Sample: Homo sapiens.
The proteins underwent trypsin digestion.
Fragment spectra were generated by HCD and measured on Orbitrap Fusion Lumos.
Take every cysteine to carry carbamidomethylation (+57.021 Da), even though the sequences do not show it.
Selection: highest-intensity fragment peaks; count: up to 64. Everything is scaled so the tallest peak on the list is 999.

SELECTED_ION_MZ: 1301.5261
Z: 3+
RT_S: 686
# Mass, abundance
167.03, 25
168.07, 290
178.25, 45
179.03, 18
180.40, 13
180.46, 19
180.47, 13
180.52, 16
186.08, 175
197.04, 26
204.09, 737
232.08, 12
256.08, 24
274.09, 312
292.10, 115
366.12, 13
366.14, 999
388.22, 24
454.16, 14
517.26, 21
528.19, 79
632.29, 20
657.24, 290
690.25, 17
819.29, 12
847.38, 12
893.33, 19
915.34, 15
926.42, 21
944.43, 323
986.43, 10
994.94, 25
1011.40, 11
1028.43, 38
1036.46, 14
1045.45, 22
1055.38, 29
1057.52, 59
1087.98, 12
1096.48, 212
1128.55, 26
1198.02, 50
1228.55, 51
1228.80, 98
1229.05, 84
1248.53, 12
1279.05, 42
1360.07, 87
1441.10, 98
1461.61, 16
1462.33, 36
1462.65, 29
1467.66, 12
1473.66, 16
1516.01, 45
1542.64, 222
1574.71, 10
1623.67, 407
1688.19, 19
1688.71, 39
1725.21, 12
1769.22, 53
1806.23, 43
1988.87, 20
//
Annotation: 388.22 y4; 517.26 y5; 632.29 y6; 847.38 y8; 944.43 y9; 1057.52 y10; 1128.55 y11; 1473.66 y14; 1574.71 y15; 1045.45 b9; 926.42 y9-H2O; 915.34 b8-NH3; 1028.43 b9-NH3; 168.07 oxonium HexNAc-2H2O; 186.08 oxonium HexNAc-H2O; 204.09 oxonium HexNAc; 274.09 oxonium NeuAc-H2O; 292.10 oxonium NeuAc; 366.14 oxonium HexHexNAc; 528.19 oxonium Hex2HexNAc; 657.24 oxonium HexHexNAcNeuAc; 994.94 Y0^2; 1096.48 Y1^2; 1198.02 Y2^2; 1279.05 Y3^2; 1360.07 Y4^2; 1441.10 Y5^2; 1988.87 Y0
Ranking:
1) WN[+1913.6770]NTGCQALPSQDEGPSK: probable, 90%
Modified residues: an N-glycan of composition HexNAc4Hex5NeuAc1 on N2; Error: +2.6 ppm; Cleavages seen: 9 of 17; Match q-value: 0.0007; Source protein: Polymeric immunoglobulin receptor (PIGR, P01833); Position in protein: 498-515; Organism: Homo sapiens; Measured neutral mass: 3901.556 Da